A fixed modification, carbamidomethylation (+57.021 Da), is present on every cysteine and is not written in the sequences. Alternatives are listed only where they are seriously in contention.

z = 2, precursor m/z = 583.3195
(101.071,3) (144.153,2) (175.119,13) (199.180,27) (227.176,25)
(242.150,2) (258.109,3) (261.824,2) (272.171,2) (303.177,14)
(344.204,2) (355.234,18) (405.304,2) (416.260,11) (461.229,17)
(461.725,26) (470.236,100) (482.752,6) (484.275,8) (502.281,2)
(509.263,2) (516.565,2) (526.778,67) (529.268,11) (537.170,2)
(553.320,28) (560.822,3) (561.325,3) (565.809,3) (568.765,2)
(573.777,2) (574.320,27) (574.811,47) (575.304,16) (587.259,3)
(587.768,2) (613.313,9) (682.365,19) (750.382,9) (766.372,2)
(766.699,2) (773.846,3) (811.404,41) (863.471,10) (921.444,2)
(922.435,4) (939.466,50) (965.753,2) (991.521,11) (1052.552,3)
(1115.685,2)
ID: ILQEEHLQR
Certainty: 99%
PTMs: none | Chemical formula: C50H84N16O16 | Theoretical neutral mass: 1164.6251 Da | Precursor mass error: -0.6 ppm | Share of listed intensity explained: 88% | Measured neutral mass: 1164.624 Da
Peak identities: 101.071 imm. Q, 175.119 y1, 199.180 a2, 227.176 b2, 242.150 internal LQ, 258.109 internal QE, 303.177 y2, 355.234 b3, 416.260 y3, 461.229 y7-18^2, 461.725 y7-17^2, 470.236 y7^2, 484.275 b4, 526.778 y8^2, 553.320 y4, 574.320 precursor-18^2, 574.811 precursor-17^2, 613.313 b5, 682.365 y5, 750.382 b6, 811.404 y6, 863.471 b7, 921.444 y7-18, 922.435 y7-17, 939.466 y7, 991.521 b8, 1052.552 y8

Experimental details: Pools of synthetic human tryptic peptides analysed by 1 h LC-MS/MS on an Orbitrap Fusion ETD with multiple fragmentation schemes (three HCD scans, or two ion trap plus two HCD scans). Fragmentation method: HCD. Source: synthetic peptides.